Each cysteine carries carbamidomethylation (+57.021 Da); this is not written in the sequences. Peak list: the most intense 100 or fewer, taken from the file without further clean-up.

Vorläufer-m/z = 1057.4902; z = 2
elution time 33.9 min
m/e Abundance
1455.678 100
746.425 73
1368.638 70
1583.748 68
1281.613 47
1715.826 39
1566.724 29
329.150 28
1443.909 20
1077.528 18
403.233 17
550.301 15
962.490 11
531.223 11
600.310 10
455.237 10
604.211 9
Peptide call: AQEAMQSSGFDSEPVFNAAK, strong
Explained intensity: 85%; Bonds covered: 10 of 19; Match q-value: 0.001; Order taken from the database: A1-E3, A4-M5, G9-F10, S12-E13, P14-V15, N17-K20
Interpreted peaks: 329.150 b3, 403.233 y4, 531.223 b5, 550.301 y5, 746.425 y7, 962.490 y9, 1077.528 y10, 1281.613 y12, 1368.638 y13, 1455.678 y14, 1566.724 y15-NH3, 1583.748 y15

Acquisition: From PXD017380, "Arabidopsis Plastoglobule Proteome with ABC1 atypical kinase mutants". Sample origin: Arabidopsis thaliana. Experimental condition: strain: Col-0; time: 2.5 weeks growth; medium: soil, 16 hour photoperiod. Protein digestion was performed with trypsin. Measurements were performed with Q Exactive as the instrument.